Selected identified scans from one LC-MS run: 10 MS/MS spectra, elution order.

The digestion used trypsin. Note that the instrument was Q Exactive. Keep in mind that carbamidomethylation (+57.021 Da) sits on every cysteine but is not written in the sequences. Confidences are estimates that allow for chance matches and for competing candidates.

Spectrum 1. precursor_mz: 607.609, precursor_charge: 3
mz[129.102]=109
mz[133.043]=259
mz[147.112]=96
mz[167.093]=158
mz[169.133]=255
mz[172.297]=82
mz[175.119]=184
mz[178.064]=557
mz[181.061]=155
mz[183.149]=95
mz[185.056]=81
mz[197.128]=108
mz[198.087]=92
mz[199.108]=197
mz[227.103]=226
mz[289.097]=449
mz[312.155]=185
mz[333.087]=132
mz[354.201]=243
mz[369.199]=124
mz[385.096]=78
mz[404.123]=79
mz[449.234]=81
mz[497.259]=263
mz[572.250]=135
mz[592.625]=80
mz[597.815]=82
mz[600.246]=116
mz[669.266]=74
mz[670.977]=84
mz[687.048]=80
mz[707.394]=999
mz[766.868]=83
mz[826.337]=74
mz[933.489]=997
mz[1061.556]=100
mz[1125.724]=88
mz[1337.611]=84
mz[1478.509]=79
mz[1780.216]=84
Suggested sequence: CQPVDCGAPEPIQHGR, very high
Interpreted peaks:
y1	175.119
y3	369.199
y4	497.259
y6	707.394
y6^2+	354.201
y8	933.489
y10	1061.556
y14^2+	766.868
b2	289.097
b5	600.246
a1	133.043
a5	572.250
PV-28 internal	169.133
PV internal	197.128
PE-28 internal	199.108
PE internal	227.103
PVD internal	312.155
DCG internal	333.087
DCGA internal	404.123

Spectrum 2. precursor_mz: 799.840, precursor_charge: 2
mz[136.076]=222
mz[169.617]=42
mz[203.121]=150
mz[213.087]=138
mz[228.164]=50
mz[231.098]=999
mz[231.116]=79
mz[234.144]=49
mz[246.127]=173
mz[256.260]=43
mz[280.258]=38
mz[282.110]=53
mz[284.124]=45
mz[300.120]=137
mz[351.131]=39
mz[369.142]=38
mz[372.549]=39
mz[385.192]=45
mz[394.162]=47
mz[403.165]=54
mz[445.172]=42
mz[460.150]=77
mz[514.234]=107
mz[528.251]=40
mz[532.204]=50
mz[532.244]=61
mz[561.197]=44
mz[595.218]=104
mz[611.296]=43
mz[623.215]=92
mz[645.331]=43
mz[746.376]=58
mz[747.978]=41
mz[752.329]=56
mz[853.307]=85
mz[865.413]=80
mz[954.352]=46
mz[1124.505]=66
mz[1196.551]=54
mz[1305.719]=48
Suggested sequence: MVETALTPDSCYPD, high
Interpreted peaks:
y2	231.098
y3	394.162
y7	853.307
y8	954.352
b2	231.116
b5	532.244
b6	645.331
b7	746.376
y2-18	213.087
y5-18	623.215
b5-18	514.234
a2	203.121
PDS-18 internal	282.110
PDS internal	300.120
PDSC internal	460.150
Y immonium	136.076

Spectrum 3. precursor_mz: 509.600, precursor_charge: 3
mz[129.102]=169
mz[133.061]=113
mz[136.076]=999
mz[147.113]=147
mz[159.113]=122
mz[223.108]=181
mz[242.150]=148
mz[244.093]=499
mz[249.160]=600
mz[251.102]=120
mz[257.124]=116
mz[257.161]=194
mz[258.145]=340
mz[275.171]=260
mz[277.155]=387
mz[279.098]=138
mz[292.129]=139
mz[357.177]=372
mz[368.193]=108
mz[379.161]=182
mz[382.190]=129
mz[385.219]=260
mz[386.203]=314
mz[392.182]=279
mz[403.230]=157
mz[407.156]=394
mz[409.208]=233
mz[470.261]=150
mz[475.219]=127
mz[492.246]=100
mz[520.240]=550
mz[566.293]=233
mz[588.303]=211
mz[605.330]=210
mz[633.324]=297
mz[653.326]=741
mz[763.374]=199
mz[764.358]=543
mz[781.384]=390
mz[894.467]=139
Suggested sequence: LYDQLLQSYQQK, very high
Interpreted peaks:
y1	147.113
y2	275.171
y3	403.230
y4	566.293
y5	653.326
y6	781.384
y7	894.467
b2	277.155
b3	392.182
b4	520.240
b5	633.324
y1-18	129.102
y2-18	257.161
y2-17	258.145
y3-18	385.219
y3-17	386.203
y6-18	763.374
y6-17	764.358
y6-18^2+	382.190
a2	249.160
a4	492.246
a5	605.330
SY-28 internal	223.108
QL internal	242.150
DQ internal	244.093
SY internal	251.102
QQ internal	257.124
YD internal	279.098
YQ internal	292.129
DQL internal	357.177
QSY internal	379.161
YDQ internal	407.156
DQLL internal	470.261
Y immonium	136.076

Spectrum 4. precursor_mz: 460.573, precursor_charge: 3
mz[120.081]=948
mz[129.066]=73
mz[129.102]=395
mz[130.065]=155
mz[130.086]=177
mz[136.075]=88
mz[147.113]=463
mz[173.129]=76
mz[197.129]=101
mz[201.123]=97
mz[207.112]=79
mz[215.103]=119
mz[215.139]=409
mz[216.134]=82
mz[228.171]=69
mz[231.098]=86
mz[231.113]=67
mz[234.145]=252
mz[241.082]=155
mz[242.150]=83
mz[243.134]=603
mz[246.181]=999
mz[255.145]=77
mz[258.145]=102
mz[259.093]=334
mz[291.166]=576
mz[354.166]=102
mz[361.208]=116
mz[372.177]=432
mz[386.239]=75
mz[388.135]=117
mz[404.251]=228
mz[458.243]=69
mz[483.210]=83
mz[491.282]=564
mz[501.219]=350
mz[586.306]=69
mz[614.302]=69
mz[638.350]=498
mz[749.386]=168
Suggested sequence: LEEELQFSLGSK, very high
Interpreted peaks:
y1	147.113
y2	234.145
y3	291.166
y4	404.251
y5	491.282
y6	638.350
b2	243.134
b3	372.177
b4	501.219
b5	614.302
y1-18	129.102
y1-17	130.086
y2-18	216.134
y4-18	386.239
y7-17	749.386
b3-18	354.166
b4-18	483.210
a2	215.139
a5	586.306
SL-28 internal	173.129
SL internal	201.123
EE-28 internal	231.098
EE-18 internal	241.082
LQ internal	242.150
SLG internal	258.145
EE internal	259.093
EEE internal	388.135
F immonium	120.081

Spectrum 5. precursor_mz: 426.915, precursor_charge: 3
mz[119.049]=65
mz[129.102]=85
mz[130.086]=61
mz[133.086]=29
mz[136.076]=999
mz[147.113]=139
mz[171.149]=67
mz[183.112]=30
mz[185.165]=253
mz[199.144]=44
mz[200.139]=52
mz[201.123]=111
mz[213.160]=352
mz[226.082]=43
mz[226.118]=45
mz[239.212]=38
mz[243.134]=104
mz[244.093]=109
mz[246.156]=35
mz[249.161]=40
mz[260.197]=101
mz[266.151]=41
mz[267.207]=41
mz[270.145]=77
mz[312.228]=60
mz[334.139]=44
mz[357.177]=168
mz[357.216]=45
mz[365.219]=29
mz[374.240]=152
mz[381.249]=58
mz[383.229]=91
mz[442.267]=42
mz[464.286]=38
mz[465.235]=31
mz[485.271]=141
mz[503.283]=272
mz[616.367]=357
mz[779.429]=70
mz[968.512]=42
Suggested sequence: IVVSTYLENLK, very high
Interpreted peaks:
y1	147.113
y2	260.197
y3	374.240
y4	503.283
y5	616.367
y6	779.429
b2	213.160
b3	312.228
y1-18	129.102
y1-17	130.086
y3-17	357.216
y4-18	485.271
b4-18	381.249
a2	185.165
VV-28 internal	171.149
VV internal	199.144
EN-18 internal	226.082
LE internal	243.134
EN internal	244.093
LEN internal	357.177
STYL internal	465.235
Y immonium	136.076

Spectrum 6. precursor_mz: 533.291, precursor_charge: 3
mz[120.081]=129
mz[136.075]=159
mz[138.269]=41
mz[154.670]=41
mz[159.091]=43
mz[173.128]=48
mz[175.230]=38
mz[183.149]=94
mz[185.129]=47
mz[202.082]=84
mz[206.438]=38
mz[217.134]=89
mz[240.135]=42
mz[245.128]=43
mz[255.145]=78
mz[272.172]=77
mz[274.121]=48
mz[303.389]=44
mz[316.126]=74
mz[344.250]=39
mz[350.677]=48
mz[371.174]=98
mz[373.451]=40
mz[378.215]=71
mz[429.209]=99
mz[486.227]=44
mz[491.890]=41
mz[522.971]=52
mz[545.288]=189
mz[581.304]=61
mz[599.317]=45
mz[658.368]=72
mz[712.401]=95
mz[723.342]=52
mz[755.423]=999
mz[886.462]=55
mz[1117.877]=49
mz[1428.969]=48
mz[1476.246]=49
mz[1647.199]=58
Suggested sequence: VAINSNIMPICLPR, high
Interpreted peaks:
y2	272.172
y4	545.288
y5	658.368
y6	755.423
y6^2+	378.215
y7	886.462
b6	599.317
b7	712.401
y2-17	255.145
b6-18	581.304
AI internal	185.129
NS internal	202.082
IC internal	274.121
NSN internal	316.126
PIC internal	371.174
INSN internal	429.209

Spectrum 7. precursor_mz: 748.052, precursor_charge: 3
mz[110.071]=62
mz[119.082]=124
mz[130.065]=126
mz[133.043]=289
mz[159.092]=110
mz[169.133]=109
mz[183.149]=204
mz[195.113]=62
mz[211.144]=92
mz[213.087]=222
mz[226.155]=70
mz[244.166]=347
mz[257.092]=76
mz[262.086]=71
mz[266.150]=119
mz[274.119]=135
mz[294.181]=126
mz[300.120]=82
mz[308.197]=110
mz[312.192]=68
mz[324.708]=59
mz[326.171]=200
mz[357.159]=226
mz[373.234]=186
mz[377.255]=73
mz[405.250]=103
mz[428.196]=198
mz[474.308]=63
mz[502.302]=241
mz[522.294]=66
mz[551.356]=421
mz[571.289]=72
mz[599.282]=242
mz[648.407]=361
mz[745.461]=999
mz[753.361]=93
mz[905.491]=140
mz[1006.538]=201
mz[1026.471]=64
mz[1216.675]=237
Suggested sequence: WSPDLPVCAPITCPPPPIPK, high
Interpreted peaks:
y2	244.166
y5	551.356
y6	648.407
y6^2+	324.708
y7	745.461
y7^2+	373.234
y8	905.491
y9	1006.538
y11	1216.675
b2	274.119
b5	599.282
b9	1026.471
y2-18	226.155
a5	571.289
LP-28 internal	183.149
PP internal	195.113
LP internal	211.144
PD internal	213.087
TC internal	262.086
PIT-18 internal	294.181
SPD internal	300.120
PPI internal	308.197
PIT internal	312.192
PDL internal	326.171
PVC internal	357.159
PPPI internal	405.250
PVCA internal	428.196
PPPPI internal	502.302
PDLPV internal	522.294
C(cam) immonium	133.043
W immonium	159.092

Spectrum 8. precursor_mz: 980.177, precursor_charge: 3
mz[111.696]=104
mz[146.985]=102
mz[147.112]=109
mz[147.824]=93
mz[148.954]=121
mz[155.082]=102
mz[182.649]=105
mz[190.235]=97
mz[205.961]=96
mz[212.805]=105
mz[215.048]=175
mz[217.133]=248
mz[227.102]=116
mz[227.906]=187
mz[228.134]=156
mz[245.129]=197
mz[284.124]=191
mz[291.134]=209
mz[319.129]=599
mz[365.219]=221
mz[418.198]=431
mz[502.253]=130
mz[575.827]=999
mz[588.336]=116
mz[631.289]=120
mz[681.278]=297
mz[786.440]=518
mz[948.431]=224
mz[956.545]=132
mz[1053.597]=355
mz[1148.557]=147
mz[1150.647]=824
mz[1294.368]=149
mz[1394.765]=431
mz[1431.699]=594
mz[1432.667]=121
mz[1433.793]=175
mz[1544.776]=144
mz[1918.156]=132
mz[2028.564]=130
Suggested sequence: ACPSHQPGISLGPELPFPPGLPTVDNIK, high
Interpreted peaks:
y1	147.112
y5	588.336
y7	786.440
y9	956.545
y10	1053.597
y11	1150.647
y11^2+	575.827
y13	1394.765
b6	681.278
b9	948.431
b11	1148.557
b15	1544.776
PG internal	155.082
PF-28 internal	217.133
PE internal	227.102
NI internal	228.134
PF internal	245.129
GPE internal	284.124
PPGL internal	365.219

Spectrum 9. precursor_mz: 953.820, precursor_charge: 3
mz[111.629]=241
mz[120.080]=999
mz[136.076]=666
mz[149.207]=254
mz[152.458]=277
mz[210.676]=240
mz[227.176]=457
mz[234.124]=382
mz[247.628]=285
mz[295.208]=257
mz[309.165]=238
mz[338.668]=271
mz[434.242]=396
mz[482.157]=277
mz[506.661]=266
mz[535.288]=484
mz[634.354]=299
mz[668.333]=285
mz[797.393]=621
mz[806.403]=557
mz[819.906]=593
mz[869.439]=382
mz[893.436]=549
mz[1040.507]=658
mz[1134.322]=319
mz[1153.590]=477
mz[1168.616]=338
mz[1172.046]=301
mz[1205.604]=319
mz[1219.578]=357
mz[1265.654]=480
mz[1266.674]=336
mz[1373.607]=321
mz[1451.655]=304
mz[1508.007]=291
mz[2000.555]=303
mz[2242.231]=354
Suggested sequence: ILEDVKQDDYLNFILFSGDVTTWK, high
Interpreted peaks:
y3	434.242
y4	535.288
y5	634.354
y7	806.403
y8	893.436
y9	1040.507
y10	1153.590
y11	1266.674
b2	227.176
b10	1219.578
b13^2+	797.393
y5-17^2+	309.165
F immonium	120.080
Y immonium	136.076

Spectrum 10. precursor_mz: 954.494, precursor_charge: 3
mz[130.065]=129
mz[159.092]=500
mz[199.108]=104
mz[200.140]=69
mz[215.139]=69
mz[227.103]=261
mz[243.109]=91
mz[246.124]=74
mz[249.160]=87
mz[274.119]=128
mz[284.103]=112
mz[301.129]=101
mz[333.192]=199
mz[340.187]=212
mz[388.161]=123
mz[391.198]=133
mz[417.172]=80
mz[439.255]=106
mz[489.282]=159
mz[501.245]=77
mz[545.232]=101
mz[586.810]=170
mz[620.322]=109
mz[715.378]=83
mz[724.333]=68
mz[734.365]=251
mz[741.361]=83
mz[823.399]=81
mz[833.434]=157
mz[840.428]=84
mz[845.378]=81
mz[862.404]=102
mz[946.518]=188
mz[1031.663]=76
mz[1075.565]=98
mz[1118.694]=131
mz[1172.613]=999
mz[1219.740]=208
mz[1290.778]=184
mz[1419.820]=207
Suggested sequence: SSQNQFGILTLSWNIPELVNMGVWK, high
Interpreted peaks:
y2	333.192
y4	489.282
y5	620.322
y6	734.365
y7	833.434
y8	946.518
y9	1075.565
y10	1172.613
y10^2+	586.810
b4	417.172
b5	545.232
b8	862.404
b8-17	845.378
PE-28 internal	199.108
LT internal	215.139
PE internal	227.103
QN internal	243.109
SW-28 internal	246.124
SW internal	274.119
WN internal	301.129
IPE internal	340.187
SWN internal	388.161
PELV internal	439.255
LSWN internal	501.245
W immonium	159.092